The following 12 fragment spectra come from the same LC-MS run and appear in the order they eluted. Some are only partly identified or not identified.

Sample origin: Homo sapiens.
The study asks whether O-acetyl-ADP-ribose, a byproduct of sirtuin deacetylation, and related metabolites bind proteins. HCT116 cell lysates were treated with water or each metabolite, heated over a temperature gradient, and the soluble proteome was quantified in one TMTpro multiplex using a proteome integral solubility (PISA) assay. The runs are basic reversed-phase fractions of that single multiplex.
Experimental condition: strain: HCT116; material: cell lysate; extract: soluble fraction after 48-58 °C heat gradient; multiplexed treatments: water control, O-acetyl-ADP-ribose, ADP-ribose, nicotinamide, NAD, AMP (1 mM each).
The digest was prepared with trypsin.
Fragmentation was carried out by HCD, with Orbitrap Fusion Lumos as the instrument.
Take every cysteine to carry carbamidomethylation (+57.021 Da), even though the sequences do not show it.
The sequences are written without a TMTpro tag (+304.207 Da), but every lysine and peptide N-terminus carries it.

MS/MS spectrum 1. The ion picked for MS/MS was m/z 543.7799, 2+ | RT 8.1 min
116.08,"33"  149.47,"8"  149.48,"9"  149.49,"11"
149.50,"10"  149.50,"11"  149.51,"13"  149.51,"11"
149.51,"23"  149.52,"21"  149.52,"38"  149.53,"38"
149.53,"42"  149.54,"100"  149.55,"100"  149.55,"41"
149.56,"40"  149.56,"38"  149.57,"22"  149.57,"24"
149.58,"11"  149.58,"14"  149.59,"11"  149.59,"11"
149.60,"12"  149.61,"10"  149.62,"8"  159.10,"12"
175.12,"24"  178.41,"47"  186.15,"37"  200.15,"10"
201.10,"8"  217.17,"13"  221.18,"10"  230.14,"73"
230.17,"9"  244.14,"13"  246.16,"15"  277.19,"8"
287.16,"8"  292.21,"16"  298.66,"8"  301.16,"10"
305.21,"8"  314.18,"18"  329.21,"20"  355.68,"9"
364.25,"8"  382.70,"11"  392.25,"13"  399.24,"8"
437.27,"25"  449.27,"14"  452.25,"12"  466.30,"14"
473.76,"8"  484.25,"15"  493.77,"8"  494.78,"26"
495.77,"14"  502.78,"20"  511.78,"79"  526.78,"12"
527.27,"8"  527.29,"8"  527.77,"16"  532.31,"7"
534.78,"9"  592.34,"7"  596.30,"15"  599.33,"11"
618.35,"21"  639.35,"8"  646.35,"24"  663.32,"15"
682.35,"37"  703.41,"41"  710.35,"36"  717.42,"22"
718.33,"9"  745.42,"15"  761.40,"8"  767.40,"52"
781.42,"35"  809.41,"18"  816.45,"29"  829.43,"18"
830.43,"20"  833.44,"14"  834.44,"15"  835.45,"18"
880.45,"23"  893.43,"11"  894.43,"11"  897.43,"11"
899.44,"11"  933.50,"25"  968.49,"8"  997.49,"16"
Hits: unassigned

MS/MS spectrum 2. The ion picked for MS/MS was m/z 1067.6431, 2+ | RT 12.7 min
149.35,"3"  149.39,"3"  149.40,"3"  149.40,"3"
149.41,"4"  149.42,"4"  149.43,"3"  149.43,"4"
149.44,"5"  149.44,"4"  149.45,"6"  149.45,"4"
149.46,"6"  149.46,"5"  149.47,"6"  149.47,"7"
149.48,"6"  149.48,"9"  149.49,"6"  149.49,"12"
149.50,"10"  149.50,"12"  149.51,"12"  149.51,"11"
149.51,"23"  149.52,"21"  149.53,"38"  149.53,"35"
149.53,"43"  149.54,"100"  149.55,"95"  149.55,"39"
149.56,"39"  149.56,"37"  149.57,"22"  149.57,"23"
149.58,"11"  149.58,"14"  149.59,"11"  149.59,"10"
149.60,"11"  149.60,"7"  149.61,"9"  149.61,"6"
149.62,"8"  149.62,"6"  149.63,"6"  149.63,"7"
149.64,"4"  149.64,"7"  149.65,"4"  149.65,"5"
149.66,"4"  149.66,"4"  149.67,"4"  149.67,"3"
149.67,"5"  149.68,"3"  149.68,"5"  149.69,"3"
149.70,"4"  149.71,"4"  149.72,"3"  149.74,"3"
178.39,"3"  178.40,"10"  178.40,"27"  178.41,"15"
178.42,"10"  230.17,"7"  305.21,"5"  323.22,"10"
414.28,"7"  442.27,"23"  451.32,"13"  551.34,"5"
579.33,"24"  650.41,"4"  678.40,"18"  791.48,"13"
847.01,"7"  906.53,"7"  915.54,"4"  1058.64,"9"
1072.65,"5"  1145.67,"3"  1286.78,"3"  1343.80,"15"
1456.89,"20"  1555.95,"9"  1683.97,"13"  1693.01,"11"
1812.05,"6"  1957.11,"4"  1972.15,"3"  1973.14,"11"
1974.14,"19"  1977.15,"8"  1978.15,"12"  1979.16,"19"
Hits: not identified

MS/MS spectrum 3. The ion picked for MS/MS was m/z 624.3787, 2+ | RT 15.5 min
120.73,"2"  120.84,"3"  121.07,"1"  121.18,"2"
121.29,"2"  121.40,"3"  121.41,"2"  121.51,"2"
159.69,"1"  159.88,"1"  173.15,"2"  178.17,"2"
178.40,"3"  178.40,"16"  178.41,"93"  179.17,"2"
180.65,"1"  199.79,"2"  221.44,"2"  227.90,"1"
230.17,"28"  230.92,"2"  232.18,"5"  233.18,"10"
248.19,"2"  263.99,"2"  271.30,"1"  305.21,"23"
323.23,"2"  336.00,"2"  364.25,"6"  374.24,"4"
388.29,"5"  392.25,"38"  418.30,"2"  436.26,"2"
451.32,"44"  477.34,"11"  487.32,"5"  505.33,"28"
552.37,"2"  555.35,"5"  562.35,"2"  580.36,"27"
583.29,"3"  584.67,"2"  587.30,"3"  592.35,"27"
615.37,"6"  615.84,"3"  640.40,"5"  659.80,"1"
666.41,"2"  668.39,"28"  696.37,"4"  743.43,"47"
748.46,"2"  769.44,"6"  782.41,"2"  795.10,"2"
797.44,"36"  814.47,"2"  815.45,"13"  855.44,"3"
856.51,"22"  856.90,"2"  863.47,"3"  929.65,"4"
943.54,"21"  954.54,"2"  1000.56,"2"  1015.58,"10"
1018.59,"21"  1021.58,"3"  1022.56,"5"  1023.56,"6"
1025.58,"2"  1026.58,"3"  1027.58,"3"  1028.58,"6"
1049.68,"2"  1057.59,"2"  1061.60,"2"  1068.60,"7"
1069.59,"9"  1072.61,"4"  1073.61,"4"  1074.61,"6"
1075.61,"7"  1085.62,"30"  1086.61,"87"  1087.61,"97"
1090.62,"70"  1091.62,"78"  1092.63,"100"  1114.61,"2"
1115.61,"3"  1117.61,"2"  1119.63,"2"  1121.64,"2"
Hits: no peptide assigned

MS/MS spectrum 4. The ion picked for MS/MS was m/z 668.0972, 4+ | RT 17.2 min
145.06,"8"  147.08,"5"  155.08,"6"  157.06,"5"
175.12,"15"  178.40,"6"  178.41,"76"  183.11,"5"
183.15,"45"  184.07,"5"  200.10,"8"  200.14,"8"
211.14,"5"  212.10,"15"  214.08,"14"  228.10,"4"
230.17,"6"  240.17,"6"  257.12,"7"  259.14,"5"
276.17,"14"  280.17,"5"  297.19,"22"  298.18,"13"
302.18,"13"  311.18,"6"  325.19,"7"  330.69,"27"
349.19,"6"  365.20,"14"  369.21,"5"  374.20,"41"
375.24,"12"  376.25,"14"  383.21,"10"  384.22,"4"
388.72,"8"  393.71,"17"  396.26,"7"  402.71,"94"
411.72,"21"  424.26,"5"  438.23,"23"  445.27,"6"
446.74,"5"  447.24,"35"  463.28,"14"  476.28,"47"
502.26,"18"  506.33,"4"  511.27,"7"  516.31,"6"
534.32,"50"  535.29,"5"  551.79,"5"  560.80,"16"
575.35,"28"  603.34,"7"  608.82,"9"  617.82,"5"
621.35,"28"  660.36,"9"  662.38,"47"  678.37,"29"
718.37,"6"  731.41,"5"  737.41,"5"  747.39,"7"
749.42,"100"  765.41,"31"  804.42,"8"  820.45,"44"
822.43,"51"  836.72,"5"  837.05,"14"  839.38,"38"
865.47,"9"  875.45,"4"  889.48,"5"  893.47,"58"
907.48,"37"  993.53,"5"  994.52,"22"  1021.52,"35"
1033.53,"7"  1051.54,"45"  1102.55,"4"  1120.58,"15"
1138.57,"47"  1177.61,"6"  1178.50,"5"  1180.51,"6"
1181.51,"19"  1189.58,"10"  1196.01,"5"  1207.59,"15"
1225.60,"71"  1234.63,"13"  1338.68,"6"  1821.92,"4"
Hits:
1) ASASGSGAQVGGPISSGSSASSVTVTR: 99%
Fragment assignments: [(175.12, "y1 +R"), (276.17, "y2 +T"), (375.24, "y3 +V"), (476.28, "y4 +T"), (575.35, "y5 +V"), (662.38, "y6 +S"), (749.42, "y7 +S"), (820.45, "y8 +A"), (907.48, "y9 +S"), (994.52, "y10 +S"), (1051.54, "y11 +G"), (1138.57, "y12 +S"), (1225.60, "y13 +S"), (1338.68, "y14 +I"), (718.37, "y15^2 +P"), (376.25, "b1 +A"), (463.28, "b2 +S"), (534.32, "b3 +A"), (621.35, "b4 +S"), (678.37, "b5 +G"), (765.41, "b6 +S"), (822.43, "b7 +G"), (893.47, "b8 +A"), (1021.52, "b9 +Q"), (1177.61, "b11 +VG"), (1234.63, "b12 +G"), (259.14, "y2-17"), (731.41, "y7-18"), (889.48, "y9-18"), (1033.53, "y11-18"), (1207.59, "y13-18"), (445.27, "b2-18"), (516.31, "b3-18"), (603.34, "b4-18"), (660.36, "b5-18"), (747.39, "b6-18"), (804.42, "b7-18"), (875.45, "b8-18"), (506.33, "a3"), (737.41, "a6"), (865.47, "a8"), (993.53, "a9"), (145.06, "int(SG)"), (155.08, "int(GP)"), (183.15, "int(PI-28)"), (200.10, "int(AQ)"), (211.14, "int(PI)"), (212.10, "int(GGP)"), (257.12, "int(GAQ)"), (280.17, "int(PIS-18)"), (298.18, "int(PIS)"), (325.19, "int(GGPI)")]

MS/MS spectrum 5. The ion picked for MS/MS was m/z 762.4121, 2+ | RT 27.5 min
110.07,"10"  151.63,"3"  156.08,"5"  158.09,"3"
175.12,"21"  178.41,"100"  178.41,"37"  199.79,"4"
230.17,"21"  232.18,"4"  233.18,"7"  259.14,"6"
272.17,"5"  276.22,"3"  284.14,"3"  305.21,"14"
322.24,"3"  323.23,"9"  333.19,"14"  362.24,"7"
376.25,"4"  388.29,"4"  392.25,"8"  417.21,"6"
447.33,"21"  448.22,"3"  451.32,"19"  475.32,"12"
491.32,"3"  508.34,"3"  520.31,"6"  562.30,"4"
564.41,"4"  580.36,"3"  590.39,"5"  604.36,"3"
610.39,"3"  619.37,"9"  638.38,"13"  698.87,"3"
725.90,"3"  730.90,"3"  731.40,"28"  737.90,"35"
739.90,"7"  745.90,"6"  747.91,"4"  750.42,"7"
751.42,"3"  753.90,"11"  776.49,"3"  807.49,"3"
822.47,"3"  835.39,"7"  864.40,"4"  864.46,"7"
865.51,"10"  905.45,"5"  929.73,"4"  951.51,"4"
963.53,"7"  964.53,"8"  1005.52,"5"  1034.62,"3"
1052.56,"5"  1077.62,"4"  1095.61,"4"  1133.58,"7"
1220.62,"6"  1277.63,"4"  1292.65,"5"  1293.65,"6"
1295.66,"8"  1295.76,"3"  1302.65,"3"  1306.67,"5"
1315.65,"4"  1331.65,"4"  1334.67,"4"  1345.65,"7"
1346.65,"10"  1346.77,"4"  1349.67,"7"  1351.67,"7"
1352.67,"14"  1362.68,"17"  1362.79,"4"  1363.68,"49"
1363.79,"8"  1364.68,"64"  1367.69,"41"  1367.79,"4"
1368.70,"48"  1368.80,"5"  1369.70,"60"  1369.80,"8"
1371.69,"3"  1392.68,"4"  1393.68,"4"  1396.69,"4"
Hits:
1) SQVMNVIGSER: 90%
Fragment assignments: [(175.12, "y1 +R"), (448.22, "y4 +GSE"), (905.45, "y8"), (392.25, "b1 +S"), (520.31, "b2 +Q"), (619.37, "b3 +V"), (864.46, "b5 +MN"), (963.53, "b6 +V"), (158.09, "y1-17"), (753.90, "prec-17^2"), (305.21, "cleaved tag"), (964.53, "b6 M+1")]

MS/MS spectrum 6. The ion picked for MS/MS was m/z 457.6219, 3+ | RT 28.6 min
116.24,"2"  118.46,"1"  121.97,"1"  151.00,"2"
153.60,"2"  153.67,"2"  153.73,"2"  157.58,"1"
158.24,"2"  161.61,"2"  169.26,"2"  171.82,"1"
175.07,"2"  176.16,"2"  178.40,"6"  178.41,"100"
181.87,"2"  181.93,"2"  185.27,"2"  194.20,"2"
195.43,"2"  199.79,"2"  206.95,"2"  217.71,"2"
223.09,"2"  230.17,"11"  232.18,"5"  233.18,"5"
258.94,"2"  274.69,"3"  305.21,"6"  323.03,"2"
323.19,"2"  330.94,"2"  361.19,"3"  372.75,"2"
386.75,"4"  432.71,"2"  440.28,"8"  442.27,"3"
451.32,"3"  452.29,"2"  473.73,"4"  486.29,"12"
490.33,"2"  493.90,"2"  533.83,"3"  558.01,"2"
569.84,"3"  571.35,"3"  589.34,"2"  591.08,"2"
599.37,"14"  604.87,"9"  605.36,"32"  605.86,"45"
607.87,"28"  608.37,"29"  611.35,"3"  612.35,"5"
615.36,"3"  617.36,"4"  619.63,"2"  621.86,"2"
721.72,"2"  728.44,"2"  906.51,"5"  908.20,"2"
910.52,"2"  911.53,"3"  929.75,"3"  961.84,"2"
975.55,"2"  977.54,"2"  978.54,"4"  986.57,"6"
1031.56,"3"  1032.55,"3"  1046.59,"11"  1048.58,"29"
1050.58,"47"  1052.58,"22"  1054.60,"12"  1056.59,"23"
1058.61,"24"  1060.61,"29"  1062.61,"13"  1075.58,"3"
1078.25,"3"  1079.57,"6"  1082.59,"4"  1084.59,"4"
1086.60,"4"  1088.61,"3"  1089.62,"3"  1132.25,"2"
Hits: unassigned

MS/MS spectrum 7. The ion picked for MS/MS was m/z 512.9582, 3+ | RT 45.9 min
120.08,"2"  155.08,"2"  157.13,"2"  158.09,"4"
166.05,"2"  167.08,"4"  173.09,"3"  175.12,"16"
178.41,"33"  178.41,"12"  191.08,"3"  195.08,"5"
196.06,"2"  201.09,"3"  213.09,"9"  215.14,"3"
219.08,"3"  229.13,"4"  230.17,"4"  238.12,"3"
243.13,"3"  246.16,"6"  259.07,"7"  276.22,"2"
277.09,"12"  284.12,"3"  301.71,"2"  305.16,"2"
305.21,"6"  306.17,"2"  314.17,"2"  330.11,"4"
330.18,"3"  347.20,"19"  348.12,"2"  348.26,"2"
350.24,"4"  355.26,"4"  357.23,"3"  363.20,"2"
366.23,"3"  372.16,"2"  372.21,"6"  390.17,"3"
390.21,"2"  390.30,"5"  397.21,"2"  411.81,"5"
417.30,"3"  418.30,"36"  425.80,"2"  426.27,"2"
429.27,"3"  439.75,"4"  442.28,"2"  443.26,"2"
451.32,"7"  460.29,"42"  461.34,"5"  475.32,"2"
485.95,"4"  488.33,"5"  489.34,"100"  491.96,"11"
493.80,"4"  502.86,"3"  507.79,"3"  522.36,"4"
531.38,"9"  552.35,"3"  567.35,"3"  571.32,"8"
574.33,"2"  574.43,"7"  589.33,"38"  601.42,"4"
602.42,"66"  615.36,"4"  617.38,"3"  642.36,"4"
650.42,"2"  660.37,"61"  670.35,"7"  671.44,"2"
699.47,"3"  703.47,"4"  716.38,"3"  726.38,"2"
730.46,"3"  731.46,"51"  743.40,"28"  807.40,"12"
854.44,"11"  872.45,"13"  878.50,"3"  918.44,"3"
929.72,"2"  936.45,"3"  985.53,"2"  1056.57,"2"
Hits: no reliable match

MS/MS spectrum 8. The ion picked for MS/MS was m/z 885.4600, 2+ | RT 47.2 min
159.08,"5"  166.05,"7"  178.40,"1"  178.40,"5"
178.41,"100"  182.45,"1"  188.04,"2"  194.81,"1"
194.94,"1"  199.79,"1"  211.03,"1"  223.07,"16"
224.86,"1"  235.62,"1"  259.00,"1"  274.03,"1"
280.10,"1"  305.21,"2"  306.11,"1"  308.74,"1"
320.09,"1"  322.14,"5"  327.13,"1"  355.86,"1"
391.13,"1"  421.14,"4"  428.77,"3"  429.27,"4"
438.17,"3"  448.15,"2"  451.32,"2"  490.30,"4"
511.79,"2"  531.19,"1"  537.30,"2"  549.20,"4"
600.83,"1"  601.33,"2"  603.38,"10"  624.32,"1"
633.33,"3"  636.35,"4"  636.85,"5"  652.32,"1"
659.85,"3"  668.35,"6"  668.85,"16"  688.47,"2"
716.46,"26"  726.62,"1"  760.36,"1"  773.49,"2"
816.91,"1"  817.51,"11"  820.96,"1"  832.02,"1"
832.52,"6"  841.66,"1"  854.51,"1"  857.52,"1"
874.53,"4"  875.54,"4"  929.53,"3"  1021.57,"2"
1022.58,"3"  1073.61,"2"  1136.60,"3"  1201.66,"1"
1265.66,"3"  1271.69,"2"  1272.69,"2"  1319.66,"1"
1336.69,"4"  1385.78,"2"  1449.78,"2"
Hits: not identified

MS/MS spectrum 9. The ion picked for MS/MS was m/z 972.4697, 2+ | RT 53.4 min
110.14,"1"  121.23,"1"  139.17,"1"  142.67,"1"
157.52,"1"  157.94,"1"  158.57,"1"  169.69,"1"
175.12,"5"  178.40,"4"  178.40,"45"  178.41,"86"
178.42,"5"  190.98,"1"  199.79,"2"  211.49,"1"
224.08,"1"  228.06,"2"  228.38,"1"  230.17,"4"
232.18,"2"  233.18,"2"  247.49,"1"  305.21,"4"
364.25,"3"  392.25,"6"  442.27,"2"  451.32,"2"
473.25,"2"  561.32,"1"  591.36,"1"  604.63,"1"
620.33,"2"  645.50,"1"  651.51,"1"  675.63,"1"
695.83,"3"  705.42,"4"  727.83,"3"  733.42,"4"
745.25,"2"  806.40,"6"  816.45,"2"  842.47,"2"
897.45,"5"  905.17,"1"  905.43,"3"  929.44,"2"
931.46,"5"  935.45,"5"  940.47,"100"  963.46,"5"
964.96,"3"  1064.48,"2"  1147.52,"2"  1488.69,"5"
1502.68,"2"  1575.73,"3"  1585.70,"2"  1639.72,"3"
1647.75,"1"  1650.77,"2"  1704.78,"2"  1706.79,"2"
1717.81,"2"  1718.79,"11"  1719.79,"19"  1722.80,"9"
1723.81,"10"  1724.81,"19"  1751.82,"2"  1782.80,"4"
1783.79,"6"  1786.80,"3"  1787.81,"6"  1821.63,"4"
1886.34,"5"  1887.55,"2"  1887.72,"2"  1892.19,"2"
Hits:
1) SGGGGLM[+15.9949]EEMNAMLAR: 90%
Fragment assignments: [(175.12, "y1 +R"), (561.32, "y5"), (806.40, "y7 +MN"), (935.45, "y8 +E"), (1064.48, "y9 +E"), (392.25, "b1 +S"), (620.33, "b5"), (733.42, "b6 +L"), (1585.70, "b13"), (473.25, "y4-17"), (1147.52, "y10-64"), (1488.69, "y15-64"), (816.45, "b7-64"), (1751.82, "b15-18"), (364.25, "a1"), (705.42, "a6"), (940.47, "prec-64^2"), (963.46, "prec-18^2"), (305.21, "cleaved tag")]

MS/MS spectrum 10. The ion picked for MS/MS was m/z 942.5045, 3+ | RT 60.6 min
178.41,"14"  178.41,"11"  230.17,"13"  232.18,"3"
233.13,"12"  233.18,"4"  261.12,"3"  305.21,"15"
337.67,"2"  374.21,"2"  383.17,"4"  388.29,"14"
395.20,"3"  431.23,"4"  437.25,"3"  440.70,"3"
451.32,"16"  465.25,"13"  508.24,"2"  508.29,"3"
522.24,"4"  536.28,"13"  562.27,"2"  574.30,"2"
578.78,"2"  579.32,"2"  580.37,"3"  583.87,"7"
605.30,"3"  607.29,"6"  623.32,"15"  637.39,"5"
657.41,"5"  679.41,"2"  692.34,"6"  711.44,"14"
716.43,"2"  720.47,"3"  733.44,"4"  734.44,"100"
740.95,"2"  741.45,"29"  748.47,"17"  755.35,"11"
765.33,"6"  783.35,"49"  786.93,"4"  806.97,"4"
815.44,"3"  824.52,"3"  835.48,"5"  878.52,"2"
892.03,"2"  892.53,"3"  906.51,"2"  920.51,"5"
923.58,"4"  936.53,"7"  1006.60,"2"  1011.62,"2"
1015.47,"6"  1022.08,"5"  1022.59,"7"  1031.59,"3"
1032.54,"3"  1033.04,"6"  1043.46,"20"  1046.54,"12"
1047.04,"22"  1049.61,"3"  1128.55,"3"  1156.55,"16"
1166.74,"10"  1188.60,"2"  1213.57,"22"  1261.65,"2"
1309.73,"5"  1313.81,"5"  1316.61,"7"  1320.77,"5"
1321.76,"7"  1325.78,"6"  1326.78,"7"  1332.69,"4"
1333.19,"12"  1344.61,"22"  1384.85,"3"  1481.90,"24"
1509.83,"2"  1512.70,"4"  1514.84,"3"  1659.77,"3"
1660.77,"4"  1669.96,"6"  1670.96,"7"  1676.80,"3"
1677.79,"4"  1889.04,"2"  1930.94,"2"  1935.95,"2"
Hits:
1) CASCPYLGMPAFKPGEK: 99%
Fragment assignments: [(451.32, "y1 +K"), (580.37, "y2 +E"), (637.39, "y3 +G"), (734.44, "y4 +P"), (1166.74, "y5 +K"), (583.87, "y5^2"), (1313.81, "y6 +F"), (657.41, "y6^2"), (1384.85, "y7 +A"), (1481.90, "y8 +P"), (741.45, "y8^2"), (806.97, "y9^2 +M"), (1669.96, "y10 +G"), (835.48, "y10^2"), (892.03, "y11^2 +L"), (1022.08, "y13^2 +PY"), (465.25, "b1 +C"), (536.28, "b2 +A"), (623.32, "b3 +S"), (783.35, "b4 +C"), (1043.46, "b6 +PY"), (1156.55, "b7 +L"), (1213.57, "b8 +G"), (1344.61, "b9 +M"), (1512.70, "b11 +PA"), (1659.77, "b12 +F"), (1046.54, "b13^2 +K"), (716.43, "y4-18"), (605.30, "b3-18"), (765.33, "b4-18"), (437.25, "a1"), (508.29, "a2"), (755.35, "a4"), (1015.47, "a6"), (1128.55, "a7"), (1316.61, "a9"), (233.13, "int(PY-28)"), (261.12, "int(PY)"), (374.21, "int(PYL)"), (431.23, "int(PYLG)"), (562.27, "int(PYLGM)"), (748.47, "int(PAFK)"), (305.21, "cleaved tag"), (892.53, "y11^2 M+1"), (1022.59, "y13^2 M+1"), (1047.04, "b13^2 M+1"), (1660.77, "b12 M+1"), (1670.96, "y10 M+1")]

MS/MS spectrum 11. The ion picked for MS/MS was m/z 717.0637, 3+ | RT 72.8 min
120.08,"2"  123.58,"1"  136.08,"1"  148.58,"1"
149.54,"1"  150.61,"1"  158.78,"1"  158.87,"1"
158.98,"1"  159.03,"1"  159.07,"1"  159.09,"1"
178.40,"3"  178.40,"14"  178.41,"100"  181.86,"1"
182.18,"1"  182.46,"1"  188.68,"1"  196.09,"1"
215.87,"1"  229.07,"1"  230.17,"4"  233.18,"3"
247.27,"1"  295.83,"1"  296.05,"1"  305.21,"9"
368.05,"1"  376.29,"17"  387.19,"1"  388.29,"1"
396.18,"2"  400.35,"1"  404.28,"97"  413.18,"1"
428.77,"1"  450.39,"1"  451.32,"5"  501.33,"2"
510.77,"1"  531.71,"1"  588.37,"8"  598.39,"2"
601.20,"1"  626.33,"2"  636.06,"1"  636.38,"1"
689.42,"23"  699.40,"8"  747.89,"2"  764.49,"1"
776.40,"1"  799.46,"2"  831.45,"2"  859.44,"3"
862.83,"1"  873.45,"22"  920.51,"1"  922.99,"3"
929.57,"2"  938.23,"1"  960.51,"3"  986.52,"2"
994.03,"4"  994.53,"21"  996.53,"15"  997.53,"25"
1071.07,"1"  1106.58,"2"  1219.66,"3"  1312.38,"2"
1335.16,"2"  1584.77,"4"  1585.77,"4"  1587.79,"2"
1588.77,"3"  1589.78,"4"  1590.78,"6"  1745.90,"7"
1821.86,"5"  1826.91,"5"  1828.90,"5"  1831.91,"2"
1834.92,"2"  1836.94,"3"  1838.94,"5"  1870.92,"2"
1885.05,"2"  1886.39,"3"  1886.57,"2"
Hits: none found

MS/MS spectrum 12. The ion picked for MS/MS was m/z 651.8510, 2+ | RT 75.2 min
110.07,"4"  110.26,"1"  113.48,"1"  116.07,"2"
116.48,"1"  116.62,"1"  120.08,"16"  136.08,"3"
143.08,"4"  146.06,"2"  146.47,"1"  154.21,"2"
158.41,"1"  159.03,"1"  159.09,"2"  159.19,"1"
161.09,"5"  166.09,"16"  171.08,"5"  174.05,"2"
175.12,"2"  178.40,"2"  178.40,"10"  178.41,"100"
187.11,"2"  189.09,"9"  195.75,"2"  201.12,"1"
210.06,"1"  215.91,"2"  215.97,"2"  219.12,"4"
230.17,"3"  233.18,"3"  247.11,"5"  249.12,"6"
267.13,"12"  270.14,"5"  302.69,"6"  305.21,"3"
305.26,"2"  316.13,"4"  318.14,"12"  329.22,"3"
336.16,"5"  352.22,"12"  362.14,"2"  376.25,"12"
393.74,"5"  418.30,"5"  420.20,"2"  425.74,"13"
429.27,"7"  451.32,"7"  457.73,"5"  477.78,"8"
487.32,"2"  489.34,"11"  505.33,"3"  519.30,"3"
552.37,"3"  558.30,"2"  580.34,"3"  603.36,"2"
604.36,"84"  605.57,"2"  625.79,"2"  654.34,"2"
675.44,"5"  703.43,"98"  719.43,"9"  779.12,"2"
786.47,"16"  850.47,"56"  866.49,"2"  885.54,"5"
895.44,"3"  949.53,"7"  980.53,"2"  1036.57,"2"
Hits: no reliable match